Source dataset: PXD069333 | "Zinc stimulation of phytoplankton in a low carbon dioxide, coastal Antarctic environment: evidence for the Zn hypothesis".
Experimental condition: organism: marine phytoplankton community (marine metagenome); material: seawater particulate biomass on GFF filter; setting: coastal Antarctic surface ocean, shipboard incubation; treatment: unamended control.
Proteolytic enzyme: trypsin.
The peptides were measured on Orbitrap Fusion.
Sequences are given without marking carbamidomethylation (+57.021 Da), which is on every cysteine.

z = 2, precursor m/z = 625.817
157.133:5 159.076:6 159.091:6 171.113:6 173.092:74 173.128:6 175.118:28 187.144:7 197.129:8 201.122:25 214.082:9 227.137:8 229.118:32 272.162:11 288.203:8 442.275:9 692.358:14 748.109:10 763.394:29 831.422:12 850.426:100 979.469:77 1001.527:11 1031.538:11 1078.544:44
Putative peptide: TAVESACMILR (prob. 0.99)
Cleavages seen: 7 of 10
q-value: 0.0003
Residues whose order the peaks leave open: T1-A2, C7-I9
Fragment matches:
- y1, 175.118
- y2, 288.203
- y5, 692.358
- y6, 763.394
- y7, 850.426
- y8, 979.469
- y9, 1078.544
- b2, 173.092
- b3, 272.162
- internal SA, 159.076
- internal AV, 171.113
- internal VE-CO, 201.122
- internal VE, 229.118